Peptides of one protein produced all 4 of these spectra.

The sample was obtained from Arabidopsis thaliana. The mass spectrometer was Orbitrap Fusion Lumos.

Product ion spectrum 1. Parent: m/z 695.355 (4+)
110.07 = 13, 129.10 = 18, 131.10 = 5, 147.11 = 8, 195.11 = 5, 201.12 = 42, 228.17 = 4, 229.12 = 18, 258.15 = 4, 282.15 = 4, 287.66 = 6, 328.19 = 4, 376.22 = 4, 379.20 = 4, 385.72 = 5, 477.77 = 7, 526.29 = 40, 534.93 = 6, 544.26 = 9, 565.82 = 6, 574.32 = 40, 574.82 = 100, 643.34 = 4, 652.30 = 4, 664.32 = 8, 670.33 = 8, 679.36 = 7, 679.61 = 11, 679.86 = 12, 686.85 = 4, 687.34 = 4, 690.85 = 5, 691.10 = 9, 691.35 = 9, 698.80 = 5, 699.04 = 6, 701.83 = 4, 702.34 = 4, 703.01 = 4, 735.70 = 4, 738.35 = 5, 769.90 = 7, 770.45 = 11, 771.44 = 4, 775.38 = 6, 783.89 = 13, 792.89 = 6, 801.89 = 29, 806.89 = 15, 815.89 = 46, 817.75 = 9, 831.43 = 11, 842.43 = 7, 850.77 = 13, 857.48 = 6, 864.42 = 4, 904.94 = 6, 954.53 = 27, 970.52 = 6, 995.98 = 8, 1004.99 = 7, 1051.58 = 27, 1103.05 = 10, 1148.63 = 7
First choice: DIVKEQEKM[+15.9949]TTSSHPPPSPVPTTQK 99%
Labelled peaks: 110.07 -> imm(H), 129.10 -> y1-H2O, 147.11 -> y1, 195.11 -> internal-PP, 201.12 -> a2, 228.17 -> internal-VK, 229.12 -> b2, 258.15 -> y2-NH3, 282.15 -> internal-PPS, 287.66 -> y5(2+), 328.19 -> b3, 376.22 -> y3, 379.20 -> internal-PPPS, 385.72 -> y7(2+), 477.77 -> y9(2+), 526.29 -> y10(2+), 544.26 -> b14(3+), 565.82 -> y11-H2O(2+), 574.32 -> y5, 574.82 -> y11(2+), 670.33 -> b18(3+), 679.36 -> precursor-CH4SO(4+), 679.61 -> precursor-CH4SO(4+)+i, 679.86 -> precursor-CH4SO(4+)+2i, 690.85 -> precursor-H2O(4+), 691.10 -> precursor-NH3(4+), 691.35 -> precursor-NH3(4+)+i, 735.70 -> b20(3+), 738.35 -> b13-H2O(2+), 806.89 -> b14-H2O(2+), 815.89 -> b14(2+), 817.75 -> y22(3+), 831.43 -> y16(2+), 842.43 -> b7, 850.77 -> y23(3+), 857.48 -> y8, 864.42 -> b15(2+), 904.94 -> y17(2+), 954.53 -> y9, 970.52 -> b8, 995.98 -> b18-H2O(2+), 1004.99 -> b18(2+), 1051.58 -> y10, 1103.05 -> b20(2+), 1148.63 -> y11

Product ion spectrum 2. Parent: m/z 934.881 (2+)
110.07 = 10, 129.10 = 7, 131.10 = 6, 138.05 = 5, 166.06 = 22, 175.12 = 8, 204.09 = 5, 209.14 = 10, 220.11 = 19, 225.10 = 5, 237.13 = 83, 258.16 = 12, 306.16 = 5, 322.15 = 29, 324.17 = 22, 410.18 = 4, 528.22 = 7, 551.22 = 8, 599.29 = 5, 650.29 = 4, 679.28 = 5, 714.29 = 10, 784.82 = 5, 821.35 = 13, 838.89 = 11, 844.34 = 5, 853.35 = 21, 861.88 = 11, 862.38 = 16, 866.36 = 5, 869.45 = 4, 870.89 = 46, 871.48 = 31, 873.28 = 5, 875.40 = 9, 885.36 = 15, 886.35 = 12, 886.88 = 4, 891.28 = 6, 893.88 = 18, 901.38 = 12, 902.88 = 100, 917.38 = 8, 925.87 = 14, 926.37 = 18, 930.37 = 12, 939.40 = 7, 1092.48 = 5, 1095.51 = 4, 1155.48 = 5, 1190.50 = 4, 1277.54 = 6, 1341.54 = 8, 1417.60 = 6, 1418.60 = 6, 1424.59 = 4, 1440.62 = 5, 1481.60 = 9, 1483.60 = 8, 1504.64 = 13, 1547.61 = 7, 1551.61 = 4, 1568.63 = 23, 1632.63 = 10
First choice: VHSGM[+15.9949]GETDM[+15.9949]LQNDM[+15.9949]R 99%
Labelled peaks: 110.07 -> imm(H), 175.12 -> y1, 209.14 -> a2, 237.13 -> b2, 258.16 -> y2-CH4SO, 306.16 -> b3-H2O, 322.15 -> y2, 324.17 -> b3, 528.22 -> b5, 551.22 -> y4, 650.29 -> b7-CH4SO, 679.28 -> y5, 714.29 -> b7, 866.36 -> b9-CH4SO, 875.40 -> y7-CH4SO, 902.88 -> precursor-CH4SO(2+), 925.87 -> precursor-H2O(2+), 926.37 -> precursor-NH3(2+), 930.37 -> b9, 939.40 -> y7, 1155.48 -> y9, 1277.54 -> y11-CH4SO, 1341.54 -> y11, 1424.59 -> y12-CH4SO, 1481.60 -> y13-CH4SO, 1483.60 -> b14-CH4SO, 1547.61 -> b14, 1568.63 -> y14-CH4SO, 1632.63 -> y14

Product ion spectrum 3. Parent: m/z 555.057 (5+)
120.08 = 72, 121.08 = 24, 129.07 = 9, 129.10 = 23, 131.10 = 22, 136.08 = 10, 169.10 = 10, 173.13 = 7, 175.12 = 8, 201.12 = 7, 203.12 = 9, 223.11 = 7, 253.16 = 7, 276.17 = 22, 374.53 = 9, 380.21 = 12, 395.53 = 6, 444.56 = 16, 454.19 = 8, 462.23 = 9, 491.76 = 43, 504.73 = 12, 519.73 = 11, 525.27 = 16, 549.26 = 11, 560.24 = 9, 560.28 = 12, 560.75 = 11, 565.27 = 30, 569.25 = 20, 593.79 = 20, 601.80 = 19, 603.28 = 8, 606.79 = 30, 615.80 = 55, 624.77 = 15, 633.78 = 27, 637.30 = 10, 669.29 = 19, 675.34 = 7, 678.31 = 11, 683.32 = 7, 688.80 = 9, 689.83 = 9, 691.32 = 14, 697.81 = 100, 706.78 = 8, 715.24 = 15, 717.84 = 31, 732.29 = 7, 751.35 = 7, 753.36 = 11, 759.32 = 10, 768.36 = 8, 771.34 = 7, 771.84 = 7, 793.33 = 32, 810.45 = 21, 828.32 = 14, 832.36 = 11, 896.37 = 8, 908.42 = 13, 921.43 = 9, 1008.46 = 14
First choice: IRPAGSREDM[+15.9949]TFGAEESKDESGETR 99%
Labelled peaks: 120.08 -> imm(F), 129.07 -> internal-AG, 169.10 -> internal-PA, 175.12 -> y1, 223.11 -> y4-NH3(2+), 253.16 -> b2-NH3, 276.17 -> y2, 462.23 -> y4, 491.76 -> b9(2+), 504.73 -> y9(2+), 549.26 -> y5, 560.24 -> y10-H2O(2+), 560.75 -> y10-H2O(2+)+i, 565.27 -> b10(2+), 569.25 -> y10(2+), 606.79 -> b11-H2O(2+), 615.80 -> b11(2+), 624.77 -> y11-H2O(2+), 633.78 -> y11(2+), 669.29 -> y12(2+), 678.31 -> y6, 688.80 -> y13-H2O(2+), 697.81 -> y13(2+), 717.84 -> b13(2+), 753.36 -> b14(2+), 771.34 -> y14(2+), 771.84 -> y14(2+)+i, 793.33 -> y7, 921.43 -> y8, 1008.46 -> y9

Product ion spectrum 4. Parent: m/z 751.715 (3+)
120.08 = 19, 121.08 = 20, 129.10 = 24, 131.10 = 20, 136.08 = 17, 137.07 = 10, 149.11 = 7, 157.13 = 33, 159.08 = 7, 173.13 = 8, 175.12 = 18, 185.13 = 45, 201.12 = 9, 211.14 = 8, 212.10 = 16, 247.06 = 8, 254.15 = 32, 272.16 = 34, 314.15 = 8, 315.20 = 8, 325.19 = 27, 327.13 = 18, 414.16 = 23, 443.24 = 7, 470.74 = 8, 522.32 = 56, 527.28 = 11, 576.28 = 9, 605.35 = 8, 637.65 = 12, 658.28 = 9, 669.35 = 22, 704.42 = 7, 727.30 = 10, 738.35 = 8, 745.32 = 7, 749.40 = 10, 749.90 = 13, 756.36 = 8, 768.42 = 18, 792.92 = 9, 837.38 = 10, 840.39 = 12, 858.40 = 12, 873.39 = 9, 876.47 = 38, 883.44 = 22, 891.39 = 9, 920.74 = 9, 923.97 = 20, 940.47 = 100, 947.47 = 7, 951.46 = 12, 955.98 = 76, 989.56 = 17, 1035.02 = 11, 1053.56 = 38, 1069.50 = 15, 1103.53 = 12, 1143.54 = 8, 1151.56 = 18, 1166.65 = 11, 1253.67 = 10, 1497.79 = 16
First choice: LASAPNDSPFSLLGDVM[+15.9949]PHLR 99%
Labelled peaks: 120.08 -> imm(F), 157.13 -> a2, 159.08 -> internal-AS, 173.13 -> internal-SL-CO, 175.12 -> y1, 185.13 -> b2, 201.12 -> internal-SL, 212.10 -> internal-PN, 254.15 -> b3-H2O, 272.16 -> b3, 325.19 -> b4-H2O, 327.13 -> internal-PND, 414.16 -> internal-PNDS, 470.74 -> y8(2+), 522.32 -> y4, 527.28 -> y9(2+), 605.35 -> y5-CH4SO, 658.28 -> internal-PNDSPF, 669.35 -> y5, 704.42 -> y6-CH4SO, 738.35 -> b8-H2O, 749.40 -> y13(2+), 749.90 -> y13(2+)+i, 756.36 -> b8, 768.42 -> y6, 792.92 -> y14(2+), 876.47 -> y8-CH4SO, 883.44 -> y7, 923.97 -> y17-CH4SO(2+), 940.47 -> y8, 947.47 -> y17-NH3(2+), 955.98 -> y17(2+), 989.56 -> y9-CH4SO, 1035.02 -> y19(2+), 1053.56 -> y9, 1069.50 -> b11-H2O, 1166.65 -> y10, 1253.67 -> y11, 1497.79 -> y13

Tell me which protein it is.
Protein ESSENTIAL FOR POTEXVIRUS ACCUMULATION 1 (EXA1, Q9FMM3).